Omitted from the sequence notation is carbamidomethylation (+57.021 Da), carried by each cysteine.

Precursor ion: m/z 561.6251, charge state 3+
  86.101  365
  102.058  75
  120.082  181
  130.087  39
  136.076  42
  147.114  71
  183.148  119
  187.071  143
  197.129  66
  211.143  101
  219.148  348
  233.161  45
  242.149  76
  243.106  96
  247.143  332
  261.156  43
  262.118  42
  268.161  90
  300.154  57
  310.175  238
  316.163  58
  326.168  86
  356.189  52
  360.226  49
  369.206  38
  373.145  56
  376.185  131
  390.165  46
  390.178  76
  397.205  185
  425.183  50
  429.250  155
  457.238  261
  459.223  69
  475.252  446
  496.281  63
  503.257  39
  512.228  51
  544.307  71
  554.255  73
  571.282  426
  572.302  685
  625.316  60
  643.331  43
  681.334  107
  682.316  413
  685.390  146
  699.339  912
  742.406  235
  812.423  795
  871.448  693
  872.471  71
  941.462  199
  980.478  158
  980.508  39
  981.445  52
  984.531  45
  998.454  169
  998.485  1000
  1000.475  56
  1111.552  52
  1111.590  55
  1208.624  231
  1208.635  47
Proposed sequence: VFLDPLGEIQNFYK (prob. 99%)
Mods: none | Precursor neutral mass: 1681.853 Da
Identified fragments:
mz,ion
120.082,imm F
130.087,y1-NH3
136.076,imm Y
147.114,y1
183.148,internal PL-CO
187.071,internal GE
211.143,internal PL
219.148,a2
233.161,internal FL-CO
242.149,internal IQ
243.106,internal QN
247.143,b2
261.156,internal FL
262.118,internal NF
268.161,internal PLG
300.154,internal LGE
310.175,y2
326.168,internal LDP
356.189,internal IQN
360.226,b3
376.185,internal FLD
397.205,internal PLGE
457.238,y3
475.252,b4
503.257,internal IQNF
544.307,a5
554.255,y4-NH3
571.282,y4
572.302,b5
682.316,y5-NH3
685.390,b6
699.339,y5
742.406,b7
812.423,y6
871.448,b8
941.462,y7
980.478,y8-H2O
981.445,y8-NH3
984.531,b9
998.485,y8
1111.552,y9
1208.635,y10

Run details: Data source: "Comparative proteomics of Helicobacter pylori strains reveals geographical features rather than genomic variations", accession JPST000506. Recorded for this sample: organism: Helicobacter pylori. The protease used was trypsin.